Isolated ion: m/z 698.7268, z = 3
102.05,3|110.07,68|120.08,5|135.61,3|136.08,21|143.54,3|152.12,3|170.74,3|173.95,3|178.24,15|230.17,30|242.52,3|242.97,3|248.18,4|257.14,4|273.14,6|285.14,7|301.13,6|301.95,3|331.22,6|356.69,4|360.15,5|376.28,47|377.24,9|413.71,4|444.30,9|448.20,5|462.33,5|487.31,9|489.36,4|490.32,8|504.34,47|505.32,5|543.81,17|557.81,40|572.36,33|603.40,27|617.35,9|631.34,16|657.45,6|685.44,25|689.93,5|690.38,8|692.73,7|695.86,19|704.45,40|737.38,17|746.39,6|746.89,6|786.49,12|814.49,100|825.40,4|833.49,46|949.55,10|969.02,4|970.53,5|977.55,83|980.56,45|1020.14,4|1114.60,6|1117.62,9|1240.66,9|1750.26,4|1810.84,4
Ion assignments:
mz,ion
102.05,E immonium
110.07,H immonium
120.08,F immonium
136.08,Y immonium
230.17,whole tag
257.14,internal HF-CO
273.14,internal YH-CO
285.14,internal HF
301.13,internal YH
331.22,b1
376.28,y1
444.30,b2
448.20,internal YHF
487.31,y2-NH3
504.34,y2
557.81,b7++
572.36,b3
603.40,y3
631.34,b8++
657.45,a4
685.44,b4
692.73,precursor-H2O+++
695.86,b9++
704.45,y4
737.38,b10-H2O++
746.39,b10++
746.89,b10++ iso1
786.49,a5
814.49,b5
833.49,y5
949.55,a6
977.55,b6
980.56,y6
1114.60,b7
1117.62,y7
Proposed peptide: [TMT6plex]-TLQLEYHFETVQK[TMT6plex] (confident, 99%)
Modified residues: a TMT 6/10/11-plex tag on the N-terminus and a TMT 6/10/11-plex tag on K13
Elemental formula: C91[13C]8H154N20[15N]2O27
Calculated monoisotopic mass: 2093.1563 Da
Backbone bonds with an ion: 12 of 12
Taxon: Felis catus
Residues whose order the peaks leave open: none

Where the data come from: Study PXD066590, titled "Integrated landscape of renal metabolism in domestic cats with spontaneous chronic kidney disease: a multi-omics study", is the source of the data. Species: Felis catus. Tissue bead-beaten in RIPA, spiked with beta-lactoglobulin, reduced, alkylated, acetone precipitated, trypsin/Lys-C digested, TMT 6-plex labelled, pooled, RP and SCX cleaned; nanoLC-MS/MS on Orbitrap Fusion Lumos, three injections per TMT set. Sample conditions: material: kidney medulla. The digest was prepared with trypsin. The experiment used Orbitrap Fusion Lumos as its mass spectrometer.